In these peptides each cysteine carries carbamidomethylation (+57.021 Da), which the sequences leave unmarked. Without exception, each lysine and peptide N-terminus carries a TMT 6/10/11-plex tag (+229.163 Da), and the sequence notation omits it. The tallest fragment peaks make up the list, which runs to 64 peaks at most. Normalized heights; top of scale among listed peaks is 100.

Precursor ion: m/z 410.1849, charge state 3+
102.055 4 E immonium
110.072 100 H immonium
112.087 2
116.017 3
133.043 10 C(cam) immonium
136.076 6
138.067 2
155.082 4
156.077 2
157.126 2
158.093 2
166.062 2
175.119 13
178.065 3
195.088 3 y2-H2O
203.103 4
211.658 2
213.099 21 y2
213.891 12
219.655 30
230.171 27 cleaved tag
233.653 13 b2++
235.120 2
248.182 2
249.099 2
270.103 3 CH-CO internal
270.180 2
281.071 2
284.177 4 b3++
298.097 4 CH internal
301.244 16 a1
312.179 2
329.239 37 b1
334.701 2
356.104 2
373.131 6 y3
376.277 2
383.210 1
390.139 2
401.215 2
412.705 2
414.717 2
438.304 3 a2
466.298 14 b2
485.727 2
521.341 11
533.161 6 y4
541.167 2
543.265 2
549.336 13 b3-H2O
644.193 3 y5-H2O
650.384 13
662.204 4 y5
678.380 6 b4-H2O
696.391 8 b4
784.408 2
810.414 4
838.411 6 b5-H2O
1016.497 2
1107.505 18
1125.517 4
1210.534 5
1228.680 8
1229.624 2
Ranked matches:
#1 VHTECCHG [0.99]
Modifications: only the fixed ones
Formula: C46[13C]4H78N15[15N]O16S2
Matched intensity: 62%
Bonds covered: 6 of 7
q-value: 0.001
Neutral mass: 1227.533 Da
Termini: one end was not made by the enzyme
Residues the ladder does not order: H7-G8

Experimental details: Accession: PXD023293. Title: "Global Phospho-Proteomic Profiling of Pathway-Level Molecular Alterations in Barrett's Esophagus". The sample analysed here came from Homo sapiens. The sample: material: esophageal biopsy; multiplexed: Barrett's esophagus, paired adjacent normal and non-Barrett's control biopsies. The protease here was trypsin. The measurements were made on Q Exactive HF-X. Peaks come from MaxQuant's processed lists, in which most multiply charged fragments are given as 1+.